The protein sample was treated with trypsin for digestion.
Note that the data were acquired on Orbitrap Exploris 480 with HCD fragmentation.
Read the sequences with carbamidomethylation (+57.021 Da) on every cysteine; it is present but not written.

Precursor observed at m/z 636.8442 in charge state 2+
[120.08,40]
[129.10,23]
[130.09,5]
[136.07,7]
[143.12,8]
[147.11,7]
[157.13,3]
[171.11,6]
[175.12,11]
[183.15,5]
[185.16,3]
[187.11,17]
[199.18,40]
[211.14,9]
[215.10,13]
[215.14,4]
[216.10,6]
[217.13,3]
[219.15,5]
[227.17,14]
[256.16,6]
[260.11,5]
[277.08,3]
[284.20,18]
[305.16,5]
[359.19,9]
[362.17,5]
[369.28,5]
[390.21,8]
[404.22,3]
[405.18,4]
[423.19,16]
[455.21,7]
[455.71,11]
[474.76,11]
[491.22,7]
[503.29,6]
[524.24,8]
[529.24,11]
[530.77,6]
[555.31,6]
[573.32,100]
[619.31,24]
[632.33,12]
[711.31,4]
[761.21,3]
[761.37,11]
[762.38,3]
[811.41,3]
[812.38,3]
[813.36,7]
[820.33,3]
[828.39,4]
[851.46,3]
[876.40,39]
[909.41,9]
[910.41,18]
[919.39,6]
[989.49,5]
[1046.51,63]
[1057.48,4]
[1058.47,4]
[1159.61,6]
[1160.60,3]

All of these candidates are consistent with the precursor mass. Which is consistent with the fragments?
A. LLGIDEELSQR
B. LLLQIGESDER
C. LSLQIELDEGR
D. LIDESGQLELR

Select A (LLGIDEELSQR). Match counts for b and y ions: 11 for A, 4 for B, 2 for C and 4 for D.

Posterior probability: 0.99
Fragment matches: y9 1046.51, a2 199.18, y7 876.40, b3 284.20, b2 227.17, y5 632.33, y6 761.37, y1 175.12, y3 390.21, y10 1159.61, y4 503.29, y8 989.49